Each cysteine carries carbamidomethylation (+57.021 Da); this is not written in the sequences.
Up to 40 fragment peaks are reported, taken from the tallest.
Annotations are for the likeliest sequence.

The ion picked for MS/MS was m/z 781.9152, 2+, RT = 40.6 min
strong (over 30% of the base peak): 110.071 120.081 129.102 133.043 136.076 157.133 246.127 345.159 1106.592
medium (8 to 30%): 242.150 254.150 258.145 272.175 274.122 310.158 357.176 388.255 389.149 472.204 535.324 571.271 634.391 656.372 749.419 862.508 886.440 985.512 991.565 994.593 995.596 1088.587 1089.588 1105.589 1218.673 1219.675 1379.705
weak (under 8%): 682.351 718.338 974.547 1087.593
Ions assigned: 388.26 [y3 +LQK]; 535.32 [y4 +F]; 634.39 [y5 +V]; 749.42 [y6 +D]; 862.51 [y7 +L]; 1105.59 [y9 +DQ]; 1218.67 [y10 +I]; 345.16 [b3 +ALC]; 129.10 [y1-18]; 258.15 [y2-17]; 157.13 [a2]; 357.18 [internal IDQ]; 389.15 [internal CID]; 472.20 [internal DQLD]; 120.08 [Imm-F]; 133.04 [Imm-C(cam)]
Best candidate: ALCIDQLDVFLQK
Reliability: 99%
Mods: only the fixed ones
Calculated mass: 1561.8174 Da
Explained intensity: 51%
Protein match: RNA-binding protein 26 (RBM26, Q5T8P6)
Neutral mass: 1561.816 Da

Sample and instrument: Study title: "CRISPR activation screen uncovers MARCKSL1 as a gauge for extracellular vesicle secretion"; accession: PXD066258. Sample species: Homo sapiens. Digestion was done with trypsin. Fragmentation: HCD.